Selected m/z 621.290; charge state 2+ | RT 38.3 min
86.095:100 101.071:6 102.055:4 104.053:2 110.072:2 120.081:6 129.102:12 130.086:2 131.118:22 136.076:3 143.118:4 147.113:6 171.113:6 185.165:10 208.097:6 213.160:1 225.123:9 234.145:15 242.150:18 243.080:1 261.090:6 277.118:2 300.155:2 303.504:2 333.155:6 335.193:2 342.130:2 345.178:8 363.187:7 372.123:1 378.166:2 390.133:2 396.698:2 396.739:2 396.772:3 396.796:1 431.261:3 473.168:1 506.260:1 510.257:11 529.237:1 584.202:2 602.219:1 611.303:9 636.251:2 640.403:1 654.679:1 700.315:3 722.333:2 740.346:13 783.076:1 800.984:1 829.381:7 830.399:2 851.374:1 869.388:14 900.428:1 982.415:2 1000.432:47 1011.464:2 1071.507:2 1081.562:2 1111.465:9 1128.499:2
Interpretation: IQMEETFESK
Conf.: confident, 99%
Alternatives: none
Mods: none
Theoretical neutral mass: 1240.5646 Da
Bond coverage: 9 of 9
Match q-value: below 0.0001
Order not shown by the fragments: none
Fragment ions: Imm-L/I 86.095, Imm-Q 101.071, Imm-E 102.055, Imm-M 104.053, Imm-F 120.081, y1-H2O 129.102, y1-NH3 130.086, y1 147.113, b2-NH3 225.123, y2 234.145, b2 242.150, internal-ME-H2O 243.080, internal-ME 261.090, internal-FE 277.118, y3-H2O 345.178, y3 363.187, internal-MEE-H2O 372.123, internal-ETF 378.166, internal-MEE 390.133, y4 510.257, y5 611.303, y6-H2O 722.333, y6 740.346, y7-H2O 851.374, y7 869.388, y8-H2O 982.415, y8 1000.432, y9-NH3 1111.465, y9 1128.499

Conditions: Sampled organism(s): Schistosoma mansoni. The study maps the proteins of the esophagus and gut of adult Schistosoma mansoni to find vaccine candidates targeted by protective immunity. Dissected esophageal fragments and male heads were compared by shotgun proteomics with the posterior third of the male body, used as a reference proteome for relative quantification. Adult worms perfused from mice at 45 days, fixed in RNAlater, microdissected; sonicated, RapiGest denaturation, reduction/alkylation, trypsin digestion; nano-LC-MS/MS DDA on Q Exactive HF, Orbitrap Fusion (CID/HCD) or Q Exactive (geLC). Conditions of this sample: material: esophageal fragment; time: adult, 45 days after mouse infection. Digestion enzyme: trypsin.